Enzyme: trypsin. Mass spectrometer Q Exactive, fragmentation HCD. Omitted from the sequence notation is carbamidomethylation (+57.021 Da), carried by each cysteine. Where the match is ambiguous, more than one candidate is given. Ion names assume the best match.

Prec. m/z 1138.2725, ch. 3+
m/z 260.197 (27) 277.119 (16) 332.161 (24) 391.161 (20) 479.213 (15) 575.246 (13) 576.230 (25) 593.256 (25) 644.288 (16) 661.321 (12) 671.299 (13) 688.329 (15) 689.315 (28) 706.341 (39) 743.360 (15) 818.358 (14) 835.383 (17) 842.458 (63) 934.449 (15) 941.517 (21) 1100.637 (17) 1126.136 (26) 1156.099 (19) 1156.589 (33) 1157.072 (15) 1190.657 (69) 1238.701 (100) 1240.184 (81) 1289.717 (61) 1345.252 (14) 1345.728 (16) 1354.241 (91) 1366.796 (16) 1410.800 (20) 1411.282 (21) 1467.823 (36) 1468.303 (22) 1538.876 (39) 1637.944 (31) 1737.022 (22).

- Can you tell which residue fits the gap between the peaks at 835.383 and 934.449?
  Taking the difference yields 99.066, in agreement with valine (V), residue mass 99.068.

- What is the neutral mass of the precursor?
  3411.796 Da, obtained as 3 × (m/z − 1.00728).

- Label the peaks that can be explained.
  260.197  y2
277.119  FE internal
332.161  b3-H2O
391.161  FEN internal
479.213  b4
575.246  b5-H2O
576.230  b5-NH3
593.256  b5
688.329  b6-H2O
689.315  b6-NH3
706.341  b6
818.358  b7-NH3
835.383  b7
842.458  y8
934.449  b8
1126.136  y22++
1190.657  y23++
1238.701  y12
1240.184  y24++
1289.717  y25++
1345.728  y26-NH3++
1354.241  y26++
1366.796  y13
1538.876  y15
1637.944  y16
1737.022  y17

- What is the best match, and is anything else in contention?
  TTFENIEVVENSDVVVVATKPSIVPEALGDIK [0.99]

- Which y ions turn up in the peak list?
  y2, y8, y12, y13, y15, y16, y17, y22, y23, y24, y25 and y26.

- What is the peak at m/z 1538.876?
  That peak, m/z 1538.876, is y15: the last 15 residues (ATKPSIVPEALGDIK), charge 1+.

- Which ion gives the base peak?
  Ion y12 is the peak at m/z 1238.701: the last 12 residues (PSIVPEALGDIK), charge 1+.

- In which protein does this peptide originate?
  Pyrroline-5-carboxylate reductase (PSYICH_LOCUS8527, A0A9P0GCL4), residues 57 to 88.